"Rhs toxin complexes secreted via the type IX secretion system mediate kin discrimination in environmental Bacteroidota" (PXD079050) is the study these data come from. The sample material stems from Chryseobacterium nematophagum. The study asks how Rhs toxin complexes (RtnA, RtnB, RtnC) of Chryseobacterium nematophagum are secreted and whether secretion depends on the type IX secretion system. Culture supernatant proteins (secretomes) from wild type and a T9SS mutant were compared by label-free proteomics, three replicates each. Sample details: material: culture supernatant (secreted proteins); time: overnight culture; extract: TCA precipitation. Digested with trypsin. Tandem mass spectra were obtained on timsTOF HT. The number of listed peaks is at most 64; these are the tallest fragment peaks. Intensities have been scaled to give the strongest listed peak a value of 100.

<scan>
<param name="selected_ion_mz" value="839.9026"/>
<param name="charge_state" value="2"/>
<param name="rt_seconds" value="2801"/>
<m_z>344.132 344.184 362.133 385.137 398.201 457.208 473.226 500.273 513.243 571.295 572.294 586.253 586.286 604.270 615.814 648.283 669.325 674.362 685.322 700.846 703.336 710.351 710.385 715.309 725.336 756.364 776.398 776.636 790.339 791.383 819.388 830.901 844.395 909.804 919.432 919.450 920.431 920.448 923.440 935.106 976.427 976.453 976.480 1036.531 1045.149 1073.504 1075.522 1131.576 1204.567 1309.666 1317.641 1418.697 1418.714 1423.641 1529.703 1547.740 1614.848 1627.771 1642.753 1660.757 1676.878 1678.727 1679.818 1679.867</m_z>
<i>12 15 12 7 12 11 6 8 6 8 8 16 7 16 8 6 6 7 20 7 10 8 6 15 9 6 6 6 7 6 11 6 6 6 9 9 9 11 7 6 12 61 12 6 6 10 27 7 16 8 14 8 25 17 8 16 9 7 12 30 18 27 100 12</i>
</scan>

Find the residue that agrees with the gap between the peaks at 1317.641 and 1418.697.
Between the peaks lies a gap of 101.056, matching threonine (T), for which the residue mass is 101.048.

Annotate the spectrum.
919.432,y7
976.453,y8 +G
1075.522,y9 +V
1204.567,y10 +E
1317.641,y11 +I
1418.697,y12 +T
1547.740,y13 +E
604.270,b5
703.336,b6 +V
700.846,y12-H2O^2+
344.132,b3-H2O
457.208,b4-H2O
586.253,b5-H2O
685.322,b6-H2O
344.184,int ETI
473.226,int ETIE
920.431,y7 isotope

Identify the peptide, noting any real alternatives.
- METIEVGPFEFHDK, 0.99

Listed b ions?
b5 and b6.

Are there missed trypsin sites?
None present.

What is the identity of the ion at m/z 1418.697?
Assignment for m/z 1418.697: y12, i.e. the last 12 residues (TIEVGPFEFHDK), charge 1+.